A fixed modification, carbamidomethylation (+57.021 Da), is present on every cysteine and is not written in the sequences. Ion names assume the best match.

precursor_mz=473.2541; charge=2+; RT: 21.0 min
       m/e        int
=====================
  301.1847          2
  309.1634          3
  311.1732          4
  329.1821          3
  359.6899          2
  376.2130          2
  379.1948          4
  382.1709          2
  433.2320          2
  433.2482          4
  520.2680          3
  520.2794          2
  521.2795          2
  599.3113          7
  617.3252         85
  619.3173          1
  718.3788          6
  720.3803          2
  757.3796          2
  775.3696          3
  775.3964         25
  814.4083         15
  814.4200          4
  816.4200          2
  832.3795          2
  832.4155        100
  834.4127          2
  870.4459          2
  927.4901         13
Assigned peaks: 376.21 = y3 +TQK, 433.25 = y4 +G, 520.27 = y5 +S, 617.33 = y6 +P, 309.16 = y6++, 718.38 = y7 +T, 359.69 = y7++, 775.40 = y8 +G, 832.42 = y9 +G, 329.18 = b4, 599.31 = y6-H2O, 757.38 = y8-H2O, 379.19 = y8-H2O++, 814.41 = y9-H2O, 311.17 = b4-H2O, 301.18 = a4
Likeliest peptide: IGGTPSGTQK
Certainty: very high
Precursor mass error: +1.0 ppm
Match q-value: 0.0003
Measured neutral mass: 944.494 Da
Residues the ladder does not order: T8-K10

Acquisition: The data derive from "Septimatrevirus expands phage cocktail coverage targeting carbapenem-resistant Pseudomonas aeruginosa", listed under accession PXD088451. For digestion, trypsin was used. Acquired on timsTOF HT.